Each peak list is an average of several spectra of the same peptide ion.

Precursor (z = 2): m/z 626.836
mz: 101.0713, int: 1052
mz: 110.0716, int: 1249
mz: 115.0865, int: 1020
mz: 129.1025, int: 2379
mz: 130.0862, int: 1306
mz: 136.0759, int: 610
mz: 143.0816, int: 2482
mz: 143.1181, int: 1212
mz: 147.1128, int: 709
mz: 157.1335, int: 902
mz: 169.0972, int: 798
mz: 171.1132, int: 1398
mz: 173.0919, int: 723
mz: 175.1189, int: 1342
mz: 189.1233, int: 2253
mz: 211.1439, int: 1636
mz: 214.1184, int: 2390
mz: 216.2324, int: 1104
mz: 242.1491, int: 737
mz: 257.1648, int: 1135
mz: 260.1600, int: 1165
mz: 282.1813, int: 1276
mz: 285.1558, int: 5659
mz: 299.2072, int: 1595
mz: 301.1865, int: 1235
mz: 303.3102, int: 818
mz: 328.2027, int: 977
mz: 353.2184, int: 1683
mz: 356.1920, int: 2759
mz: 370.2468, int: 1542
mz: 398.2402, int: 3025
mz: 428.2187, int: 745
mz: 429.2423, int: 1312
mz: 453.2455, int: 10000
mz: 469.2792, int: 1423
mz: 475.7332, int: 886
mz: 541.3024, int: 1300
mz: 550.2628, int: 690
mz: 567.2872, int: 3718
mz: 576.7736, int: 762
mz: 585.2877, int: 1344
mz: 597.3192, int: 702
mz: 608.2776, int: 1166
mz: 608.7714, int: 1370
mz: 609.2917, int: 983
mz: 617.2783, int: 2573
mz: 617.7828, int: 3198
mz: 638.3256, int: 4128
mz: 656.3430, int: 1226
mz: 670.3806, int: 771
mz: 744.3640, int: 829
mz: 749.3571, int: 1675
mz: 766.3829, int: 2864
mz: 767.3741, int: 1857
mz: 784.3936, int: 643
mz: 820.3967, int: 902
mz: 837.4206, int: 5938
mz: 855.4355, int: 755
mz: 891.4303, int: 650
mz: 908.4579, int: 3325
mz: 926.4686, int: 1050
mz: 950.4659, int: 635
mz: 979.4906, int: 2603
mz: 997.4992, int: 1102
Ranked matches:
1. AAIAAAQANPNAK[Acetyl] (0.99)
Formula: C53H89N17O18; Matched intensity: 34%; Backbone bonds with an ion: 8 of 12; Protein: Fumarate reductase flavoprotein subunit (frdA, P00363); Protein positions: 20-32; Taxon: Escherichia coli; Order not shown by the fragments: A8-N11
Ion assignments:
- 101.0713: imm Q
- 115.0865: a(2)
- 143.0816: b(2)
- 143.1181: imm K(ac)
- 171.1132: y(1)-H2O
- 189.1233: y(1)
- 242.1491: y(2)-H2O
- 260.1600: y(2)
- 356.1920: y(3)-H2O
- 370.2468: a(5)
- 398.2402: b(5)
- 428.2187: y(8)++
- 453.2455: y(4)-H2O
- 469.2792: b(6)
- 656.3430: y(6)
- 767.3741: y(7)-NH3
- 784.3936: y(7)
- 855.4355: y(8)
- 926.4686: y(9)
- 997.4992: y(10)

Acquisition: The sample originates from Escherichia coli. Fragmentation was done with HCD.